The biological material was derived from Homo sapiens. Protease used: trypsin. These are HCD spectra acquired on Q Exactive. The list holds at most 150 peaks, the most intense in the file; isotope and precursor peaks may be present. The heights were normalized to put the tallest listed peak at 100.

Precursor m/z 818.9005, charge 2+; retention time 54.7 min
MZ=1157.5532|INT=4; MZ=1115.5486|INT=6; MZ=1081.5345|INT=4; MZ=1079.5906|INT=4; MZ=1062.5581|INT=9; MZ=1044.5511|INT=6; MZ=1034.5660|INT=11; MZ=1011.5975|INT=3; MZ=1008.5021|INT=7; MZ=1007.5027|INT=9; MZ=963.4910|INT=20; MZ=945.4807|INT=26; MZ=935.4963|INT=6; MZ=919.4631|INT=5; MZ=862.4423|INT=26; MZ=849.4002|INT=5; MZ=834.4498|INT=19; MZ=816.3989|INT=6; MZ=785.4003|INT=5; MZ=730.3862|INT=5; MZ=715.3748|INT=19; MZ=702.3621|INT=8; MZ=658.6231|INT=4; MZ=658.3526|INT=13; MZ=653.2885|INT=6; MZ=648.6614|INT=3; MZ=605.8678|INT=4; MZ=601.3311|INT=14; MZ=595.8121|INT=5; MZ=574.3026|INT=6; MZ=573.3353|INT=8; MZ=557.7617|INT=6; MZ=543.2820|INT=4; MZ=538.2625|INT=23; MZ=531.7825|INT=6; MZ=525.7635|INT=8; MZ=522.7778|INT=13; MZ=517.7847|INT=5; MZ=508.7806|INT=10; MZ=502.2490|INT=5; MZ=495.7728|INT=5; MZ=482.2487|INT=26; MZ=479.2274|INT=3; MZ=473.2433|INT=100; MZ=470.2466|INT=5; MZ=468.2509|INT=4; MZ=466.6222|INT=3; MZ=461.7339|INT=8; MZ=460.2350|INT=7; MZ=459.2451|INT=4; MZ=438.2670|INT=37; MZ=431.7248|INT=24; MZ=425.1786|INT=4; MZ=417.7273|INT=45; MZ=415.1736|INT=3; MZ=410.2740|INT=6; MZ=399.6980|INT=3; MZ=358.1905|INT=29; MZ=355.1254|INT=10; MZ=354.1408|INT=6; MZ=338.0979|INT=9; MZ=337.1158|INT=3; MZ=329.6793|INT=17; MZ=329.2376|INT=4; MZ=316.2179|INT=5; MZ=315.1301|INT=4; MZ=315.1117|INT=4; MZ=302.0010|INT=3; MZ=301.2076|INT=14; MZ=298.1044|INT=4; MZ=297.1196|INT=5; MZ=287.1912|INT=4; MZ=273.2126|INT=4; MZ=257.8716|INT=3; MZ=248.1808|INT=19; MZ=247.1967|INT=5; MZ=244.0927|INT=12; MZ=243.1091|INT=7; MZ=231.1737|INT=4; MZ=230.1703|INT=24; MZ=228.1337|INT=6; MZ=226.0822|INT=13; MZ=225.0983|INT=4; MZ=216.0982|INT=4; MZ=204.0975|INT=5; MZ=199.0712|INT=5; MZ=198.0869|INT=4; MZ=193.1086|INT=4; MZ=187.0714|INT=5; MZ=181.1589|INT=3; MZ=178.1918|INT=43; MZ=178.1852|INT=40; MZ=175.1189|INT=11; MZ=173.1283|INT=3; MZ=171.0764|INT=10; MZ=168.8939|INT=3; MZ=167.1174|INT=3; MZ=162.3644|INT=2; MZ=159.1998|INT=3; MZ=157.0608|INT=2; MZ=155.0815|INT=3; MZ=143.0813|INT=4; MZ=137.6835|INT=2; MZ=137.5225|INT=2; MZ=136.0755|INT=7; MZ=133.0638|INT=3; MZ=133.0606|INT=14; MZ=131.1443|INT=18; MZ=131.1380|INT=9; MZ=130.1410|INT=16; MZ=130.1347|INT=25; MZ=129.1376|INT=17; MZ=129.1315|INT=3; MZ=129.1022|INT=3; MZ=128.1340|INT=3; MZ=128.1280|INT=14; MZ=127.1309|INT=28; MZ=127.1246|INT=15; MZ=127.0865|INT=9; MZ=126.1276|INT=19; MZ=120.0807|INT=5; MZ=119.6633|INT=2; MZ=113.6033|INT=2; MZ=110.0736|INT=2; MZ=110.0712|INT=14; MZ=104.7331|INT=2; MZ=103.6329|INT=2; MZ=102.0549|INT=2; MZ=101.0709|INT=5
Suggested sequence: (+229.16)-AHYGGFTVQNEAN - 0.99
PTMs: a TMT 6/10/11-plex tag on the N-terminus; Mass error: +1.2 ppm; Explained intensity: 56%; Cleavages seen: 11 of 12; Protein's organism: Homo sapiens; Measured neutral mass: 1635.786 Da; Peptide ends: one end was not made by the enzyme; Residues the ladder does not order: N10-E11
Labelled peaks: 101.0709 (immonium Q), 102.0549 (immonium E), 110.0712 (immonium H), 120.0807 (immonium F), 126.1276 (tag reporter), 127.1246 (tag reporter), 127.1309 (tag reporter), 128.1280 (tag reporter), 128.1340 (tag reporter), 129.1315 (tag reporter), 129.1376 (tag reporter), 130.1347 (tag reporter), 130.1410 (tag reporter), 131.1380 (tag reporter), 131.1443 (tag reporter), 133.0606 (y1), 136.0755 (immonium Y), 187.0714 (y2-NH3), 204.0975 (y2), 216.0982 (internal NE-CO), 226.0822 (internal NE-H2O), 228.1337 (internal VQ), 230.1703 (whole tag), 231.1737 (whole tag+i), 243.1091 (internal QN), 244.0927 (internal NE), 273.2126 (a1), 301.2076 (b1), 315.1301 (y3-H2O), 410.2740 (a2), 415.1736 (internal HYGG), 431.7248 (b6(2+)), 438.2670 (b2), 473.2433 (b7-H2O(2+)), 482.2487 (b7(2+)), 522.7778 (b8-H2O(2+)), 531.7825 (b8(2+)), 573.3353 (a3), 595.8121 (b9(2+)), 601.3311 (b3), 658.3526 (b4), 715.3748 (b5), 834.4498 (a6), 862.4423 (b6), 935.4963 (a7), 945.4807 (b7-H2O), 963.4910 (b7), 1034.5660 (a8), 1044.5511 (b8-H2O), 1062.5581 (b8)